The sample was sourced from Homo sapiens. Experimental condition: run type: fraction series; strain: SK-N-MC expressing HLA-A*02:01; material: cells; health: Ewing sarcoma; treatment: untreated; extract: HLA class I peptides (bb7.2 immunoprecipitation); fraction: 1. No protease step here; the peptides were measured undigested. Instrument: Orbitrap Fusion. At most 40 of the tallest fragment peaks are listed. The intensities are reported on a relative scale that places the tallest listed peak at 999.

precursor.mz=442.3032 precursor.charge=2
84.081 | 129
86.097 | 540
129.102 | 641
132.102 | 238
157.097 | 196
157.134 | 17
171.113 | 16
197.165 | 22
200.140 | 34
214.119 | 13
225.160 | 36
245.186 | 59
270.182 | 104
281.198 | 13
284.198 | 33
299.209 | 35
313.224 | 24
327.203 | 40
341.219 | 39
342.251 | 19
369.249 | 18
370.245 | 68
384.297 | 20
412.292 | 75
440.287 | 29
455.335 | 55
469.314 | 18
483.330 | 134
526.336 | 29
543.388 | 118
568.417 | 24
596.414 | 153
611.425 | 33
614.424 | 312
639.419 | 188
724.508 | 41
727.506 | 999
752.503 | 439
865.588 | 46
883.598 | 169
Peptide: GVLAKGLLL (99%)
Modified residues: none
Formula: C42H78N10O10
Bonds covered: 7 of 8
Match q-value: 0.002
Protein's organism: Homo sapiens
Observed mass: 882.592 Da
Order taken from the database: G1-V2
Peak identities:
132.10  y1 +L
245.19  y2 +L
543.39  y5 +KGL
614.42  y6 +A
727.51  y7 +L
157.10  b2 +GV
270.18  b3 +L
341.22  b4 +A
469.31  b5 +K
526.34  b6 +G
639.42  b7 +L
752.50  b8 +L
129.10  a2
313.22  a4
611.43  a7
724.51  a8
883.60  precursor
171.11  internal GL
200.14  internal AK
284.20  internal VLA
299.21  internal KGL
370.25  internal LAKG
412.29  internal VLAK
84.08  imm(K-NH3)
86.10  imm(L/I)